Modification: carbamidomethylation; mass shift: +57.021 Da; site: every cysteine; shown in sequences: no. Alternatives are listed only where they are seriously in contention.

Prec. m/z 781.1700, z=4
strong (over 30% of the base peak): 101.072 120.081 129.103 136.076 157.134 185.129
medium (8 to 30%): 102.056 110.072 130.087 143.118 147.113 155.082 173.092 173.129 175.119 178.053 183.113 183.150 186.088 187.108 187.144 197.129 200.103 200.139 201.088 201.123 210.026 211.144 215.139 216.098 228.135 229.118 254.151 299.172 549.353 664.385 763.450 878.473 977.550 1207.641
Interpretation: LASQANIAQVLAELKEYATEVDVDFVRK selected as M+1, probability 0.85
Theoretical neutral mass: 3119.6503 Da; Intensity explained: 59%; Cleavages seen: 8 of 27
Peak identities: 129.103 is y1-H2O, 120.081 is F immonium, 136.076 is Y immonium, 185.129 is b2, 157.134 is a2, 101.072 is Q immonium, 878.473 is y7, 102.056 is E immonium, 299.172 is int(ANI), 763.450 is y6, 147.113 is y1, 977.550 is y8, 549.353 is y4, 664.385 is y5, 254.151 is b3-H2O, 130.087 is y1-NH3, 1207.641 is y10

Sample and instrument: Origin (species): Homo sapiens. Sample conditions: material: peripheral blood mononuclear cells; treatment: inflammatory stimulation; extract: nuclear proteins; method: Q Exactive LC-MS/MS. Proteolysis was carried out with trypsin. Fragmentation mode: HCD.